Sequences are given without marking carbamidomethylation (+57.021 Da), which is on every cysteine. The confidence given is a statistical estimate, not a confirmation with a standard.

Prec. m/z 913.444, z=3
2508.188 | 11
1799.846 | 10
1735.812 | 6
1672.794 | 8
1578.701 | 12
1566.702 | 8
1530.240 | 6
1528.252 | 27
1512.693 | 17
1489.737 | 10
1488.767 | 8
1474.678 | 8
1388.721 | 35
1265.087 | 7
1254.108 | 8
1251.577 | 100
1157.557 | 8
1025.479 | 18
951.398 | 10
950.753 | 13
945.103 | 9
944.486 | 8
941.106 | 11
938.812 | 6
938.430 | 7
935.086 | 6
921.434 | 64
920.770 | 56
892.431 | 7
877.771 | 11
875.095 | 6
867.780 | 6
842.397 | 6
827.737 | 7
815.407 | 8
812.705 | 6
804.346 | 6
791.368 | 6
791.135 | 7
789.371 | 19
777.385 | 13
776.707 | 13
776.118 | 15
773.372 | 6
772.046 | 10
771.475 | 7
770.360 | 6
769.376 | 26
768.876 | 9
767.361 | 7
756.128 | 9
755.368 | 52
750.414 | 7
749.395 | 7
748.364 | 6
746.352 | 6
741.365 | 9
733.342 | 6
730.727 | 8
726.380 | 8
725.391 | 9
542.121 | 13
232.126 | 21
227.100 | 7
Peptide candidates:
  FPFELNYNPEPPKVQSIYEDVNV (50%)
  FPFELNYNPEPPQVQSIYEDVNV (10%)
  other (40%)
Neutral mass: 2737.310 Da
Marked peaks for the first candidate:
| m/z | ion |
|---|---|
| 1251.577 | b10 |
| 921.434 | y8-NH3 |
| 232.126 | y2 |
| 1025.479 | b8 |
| 944.486 | b16(2+) |
| 1254.108 | b21(2+) |
| 892.431 | b15-NH3(2+) |
| 938.430 | y8 |
| 748.364 | b6 |

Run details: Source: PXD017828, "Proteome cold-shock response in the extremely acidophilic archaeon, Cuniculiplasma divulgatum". Species: Cuniculiplasma divulgatum. Proteolysis: trypsin.